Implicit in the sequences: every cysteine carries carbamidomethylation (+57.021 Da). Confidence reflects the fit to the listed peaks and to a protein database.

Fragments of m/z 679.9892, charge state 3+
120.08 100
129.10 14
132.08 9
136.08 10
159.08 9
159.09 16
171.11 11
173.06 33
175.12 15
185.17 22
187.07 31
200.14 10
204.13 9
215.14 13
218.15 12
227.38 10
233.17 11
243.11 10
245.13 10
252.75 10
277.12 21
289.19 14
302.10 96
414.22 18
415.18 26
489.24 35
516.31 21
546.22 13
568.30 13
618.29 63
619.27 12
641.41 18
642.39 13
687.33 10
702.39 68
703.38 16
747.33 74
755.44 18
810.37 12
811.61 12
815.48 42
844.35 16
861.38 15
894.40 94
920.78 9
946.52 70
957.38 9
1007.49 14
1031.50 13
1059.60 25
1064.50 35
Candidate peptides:
1) NQGDFIGELGLFEEGQER (99%)
Mods: none
Monoisotopic mass: 2036.9439 Da
Share of listed intensity explained: 39%
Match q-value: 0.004
From protein: cAMP-activated global transcriptional regulator CRP (crp, P0ACK0)
Cleavage: one end was not made by the enzyme
Order not fixed by the main ion series: N1-Q2, G3-E8, G15-E17
Peak identities:
175.12,y1
489.24,y4
618.29,y5
747.33,y6
894.40,y7
1007.49,y8
1064.50,y9
243.11,b2
861.38,b8
1031.50,b10
414.22,y3-H2O
844.35,b8-NH3
120.08,imm F

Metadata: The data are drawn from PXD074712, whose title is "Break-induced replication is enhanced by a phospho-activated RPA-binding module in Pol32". Organisms in this study: Escherichia coli and Saccharomyces cerevisiae. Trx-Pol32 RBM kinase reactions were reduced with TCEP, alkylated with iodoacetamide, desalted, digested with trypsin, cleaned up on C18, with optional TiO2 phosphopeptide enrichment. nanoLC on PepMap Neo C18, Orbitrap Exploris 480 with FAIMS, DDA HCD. Recorded for this sample: material: recombinant Trx-Pol32 RBM (aa 248-264) fusion protein expressed in E. coli; treatment: in vitro kinase reaction with TAP-tagged Cdc5. Proteins were proteolysed with trypsin. Fragmentation: HCD; instrument: Orbitrap Exploris 480.